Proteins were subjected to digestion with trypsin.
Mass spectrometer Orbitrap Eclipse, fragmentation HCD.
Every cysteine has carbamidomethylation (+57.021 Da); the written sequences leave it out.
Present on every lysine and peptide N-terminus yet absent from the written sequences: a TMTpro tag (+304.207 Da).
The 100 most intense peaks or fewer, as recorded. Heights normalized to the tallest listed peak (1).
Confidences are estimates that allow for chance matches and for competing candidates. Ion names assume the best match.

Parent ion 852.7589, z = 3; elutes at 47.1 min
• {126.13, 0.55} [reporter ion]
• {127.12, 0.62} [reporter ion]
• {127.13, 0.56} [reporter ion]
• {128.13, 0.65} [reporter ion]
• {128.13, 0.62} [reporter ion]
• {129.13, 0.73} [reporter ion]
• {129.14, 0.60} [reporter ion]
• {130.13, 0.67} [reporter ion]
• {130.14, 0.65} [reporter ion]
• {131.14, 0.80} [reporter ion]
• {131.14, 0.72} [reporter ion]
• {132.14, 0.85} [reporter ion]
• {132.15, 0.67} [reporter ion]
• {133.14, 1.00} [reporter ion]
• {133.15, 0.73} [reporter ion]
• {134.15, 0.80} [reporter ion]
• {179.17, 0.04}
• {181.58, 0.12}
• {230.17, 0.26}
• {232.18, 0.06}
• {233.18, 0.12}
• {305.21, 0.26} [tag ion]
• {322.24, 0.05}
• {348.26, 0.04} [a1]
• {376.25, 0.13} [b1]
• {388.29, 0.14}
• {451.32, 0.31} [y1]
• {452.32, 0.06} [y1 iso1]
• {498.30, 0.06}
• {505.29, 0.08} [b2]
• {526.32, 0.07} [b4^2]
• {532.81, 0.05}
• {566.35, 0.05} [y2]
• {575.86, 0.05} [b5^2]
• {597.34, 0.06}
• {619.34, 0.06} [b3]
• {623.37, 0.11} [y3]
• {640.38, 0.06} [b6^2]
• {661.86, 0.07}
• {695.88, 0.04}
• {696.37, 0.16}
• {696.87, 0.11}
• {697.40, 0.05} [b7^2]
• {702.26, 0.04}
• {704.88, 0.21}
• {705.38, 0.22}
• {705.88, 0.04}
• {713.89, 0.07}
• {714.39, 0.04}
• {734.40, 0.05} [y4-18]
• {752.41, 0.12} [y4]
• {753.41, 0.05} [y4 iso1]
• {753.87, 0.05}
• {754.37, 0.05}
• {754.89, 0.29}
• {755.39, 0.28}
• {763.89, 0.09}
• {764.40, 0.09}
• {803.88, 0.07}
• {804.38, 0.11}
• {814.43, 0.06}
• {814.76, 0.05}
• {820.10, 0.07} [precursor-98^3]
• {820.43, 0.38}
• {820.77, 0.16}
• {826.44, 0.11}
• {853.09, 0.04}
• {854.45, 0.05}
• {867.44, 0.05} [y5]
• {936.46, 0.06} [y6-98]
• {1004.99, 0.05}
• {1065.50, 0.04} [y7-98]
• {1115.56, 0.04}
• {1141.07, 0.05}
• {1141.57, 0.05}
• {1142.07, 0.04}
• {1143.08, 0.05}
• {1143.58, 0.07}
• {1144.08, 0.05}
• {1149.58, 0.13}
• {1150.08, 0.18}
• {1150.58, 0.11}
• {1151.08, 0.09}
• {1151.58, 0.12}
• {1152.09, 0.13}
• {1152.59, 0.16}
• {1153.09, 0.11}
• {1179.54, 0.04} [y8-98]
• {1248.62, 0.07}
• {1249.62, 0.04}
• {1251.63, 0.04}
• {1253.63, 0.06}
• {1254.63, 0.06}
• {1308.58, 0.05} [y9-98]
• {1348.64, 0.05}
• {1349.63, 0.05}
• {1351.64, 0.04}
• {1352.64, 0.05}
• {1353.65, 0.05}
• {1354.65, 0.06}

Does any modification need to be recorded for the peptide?
Yes, list phosphorylation on S9.

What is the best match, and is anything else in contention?
* AENKVENES(ph)DEGDK | secure

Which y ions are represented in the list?
y1, y2, y3, y4 and y5.